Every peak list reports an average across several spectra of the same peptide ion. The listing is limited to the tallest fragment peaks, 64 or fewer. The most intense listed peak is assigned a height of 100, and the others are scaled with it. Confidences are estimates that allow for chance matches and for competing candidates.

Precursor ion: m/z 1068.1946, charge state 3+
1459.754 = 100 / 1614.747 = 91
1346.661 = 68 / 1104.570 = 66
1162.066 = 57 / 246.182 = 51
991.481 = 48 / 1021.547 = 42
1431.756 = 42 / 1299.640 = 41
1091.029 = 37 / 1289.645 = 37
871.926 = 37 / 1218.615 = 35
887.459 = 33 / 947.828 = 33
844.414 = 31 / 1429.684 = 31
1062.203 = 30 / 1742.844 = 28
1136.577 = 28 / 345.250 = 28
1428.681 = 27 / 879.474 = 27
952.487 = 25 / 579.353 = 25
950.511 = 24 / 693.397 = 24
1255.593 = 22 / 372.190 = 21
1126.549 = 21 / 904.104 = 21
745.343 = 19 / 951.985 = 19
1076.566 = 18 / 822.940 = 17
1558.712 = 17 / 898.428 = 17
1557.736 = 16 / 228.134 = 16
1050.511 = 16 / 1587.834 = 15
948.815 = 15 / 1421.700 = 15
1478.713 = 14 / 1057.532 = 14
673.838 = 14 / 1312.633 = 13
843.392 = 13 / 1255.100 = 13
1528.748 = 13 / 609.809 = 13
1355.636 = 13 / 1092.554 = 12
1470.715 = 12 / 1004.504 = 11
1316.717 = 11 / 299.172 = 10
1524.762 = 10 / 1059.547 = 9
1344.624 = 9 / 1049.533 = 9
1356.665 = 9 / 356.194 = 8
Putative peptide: SASDIRDVFINAGIKGEEYDAAWN[Deamidated]SFVVK
Conf.: probable, 85%
Close rivals: SASDIRDVFIN[Deamidated]AGIKGEEYDAAWNSFVVK - outside chance, 15%
Formula: C144H216N36O47
Calculated mass: 3201.5619 Da
Matched intensity: 62%
Source protein: Thiol:disulfide interchange protein DsbA (dsbA, P0AEG4)
Location: 123-151
Species: Escherichia coli
Marked peaks, taking the likeliest candidate:
246.18,y2
345.25,y3
579.35,y5
1429.68,y12
1558.71,y13
1421.70,y25²⁺
745.34,b7
844.41,b8
991.48,b9
1104.57,b10
1218.62,b11
609.81,b11²⁺
1289.65,b12
1346.66,b13
673.84,b13²⁺
1459.75,b14
1587.83,b15
822.94,b16²⁺
887.46,b17²⁺
951.99,b18²⁺
1091.03,b20²⁺
1126.55,b21²⁺
1162.07,b22²⁺
1255.10,b23²⁺
1312.63,b24²⁺
1528.75,b28²⁺
1004.50,y9-H2O
1356.67,y24-NH3²⁺
1470.72,b27-NH3²⁺
1076.57,a10
1431.76,a14
1062.20,p-H2O³⁺
228.13,internal IN
299.17,internal INA
356.19,internal INAG
952.49,b18²⁺ iso1
1255.59,b23²⁺ iso1

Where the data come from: organism=Escherichia coli. Fragmentation by HCD.